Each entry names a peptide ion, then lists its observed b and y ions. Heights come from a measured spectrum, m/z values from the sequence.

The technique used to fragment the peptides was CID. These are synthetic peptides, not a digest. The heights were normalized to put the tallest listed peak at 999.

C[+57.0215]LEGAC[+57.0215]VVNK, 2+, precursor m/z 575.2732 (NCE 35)
261.156 / 149 [y2]
274.122 / 325 [b2]
310.165 / 1 [y5++]
360.224 / 140 [y3]
374.195 / 5 [y7++]
403.165 / 347 [b3]
438.716 / 9 [y8++]
459.293 / 67 [y4]
460.186 / 58 [b4]
495.258 / 19 [y9++]
531.223 / 97 [b5]
619.323 / 252 [y5]
690.360 / 112 [y6]
691.254 / 51 [b6]
747.382 / 730 [y7]
790.322 / 130 [b7]
876.424 / 999 [y8]
889.391 / 176 [b8]
989.508 / 17 [y9]
1003.434 / 95 [b9]

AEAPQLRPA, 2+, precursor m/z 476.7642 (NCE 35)
187.108 / 177 [y2]
201.087 / 280 [b2]
272.124 / 232 [b3]
292.679 / 13 [y5++]
341.206 / 999 [y6++]
343.209 / 162 [y3]
369.177 / 10 [b4]
376.724 / 910 [y7++]
383.714 / 53 [b7++]
432.240 / 43 [b8++]
441.246 / 39 [y8++]
456.293 / 83 [y4]
497.235 / 28 [b5]
584.352 / 42 [y5]
610.320 / 112 [b6]
681.404 / 590 [y6]
752.441 / 246 [y7]
766.421 / 315 [b7]
863.473 / 2 [b8]
881.484 / 1 [y8]

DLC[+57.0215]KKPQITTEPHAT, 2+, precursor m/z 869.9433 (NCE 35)
328.162 / 25 [y3]
389.149 / 166 [b3]
425.214 / 289 [y4]
435.222 / 6 [y8++]
492.271 / 2 [b8++]
499.251 / 6 [y9++]
517.244 / 27 [b4]
547.777 / 4 [y10++]
554.257 / 25 [y5]
593.318 / 8 [b10++]
611.825 / 18 [y11++]
645.339 / 250 [b5]
655.305 / 52 [y6]
657.840 / 6 [b11++]
675.872 / 44 [y12++]
706.366 / 14 [b12++]
742.392 / 18 [b6]
756.352 / 357 [y7]
774.896 / 218 [b13++]
810.414 / 868 [b14++]
812.430 / 239 [y14++]
870.450 / 1 [b7]
983.534 / 195 [b8]
997.495 / 18 [y9]
1084.582 / 57 [b9]
1094.548 / 999 [y10]
1185.630 / 60 [b10]
1222.643 / 206 [y11]
1314.672 / 570 [b11]
1350.738 / 32 [y12]
1411.725 / 17 [b12]
1510.768 / 3 [y13]
1548.784 / 1 [b13]

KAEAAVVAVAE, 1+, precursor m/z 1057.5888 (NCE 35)
329.182 / 5 [b3]
389.203 / 2 [y4]
400.219 / 10 [b4]
471.256 / 29 [b5]
488.271 / 2 [y5]
570.325 / 129 [b6]
587.340 / 2 [y6]
658.377 / 2 [y7]
669.393 / 231 [b7]
729.414 / 2 [y8]
740.430 / 300 [b8]
839.499 / 999 [b9]
858.457 / 5 [y9]
910.536 / 650 [b10]
929.494 / 5 [y10]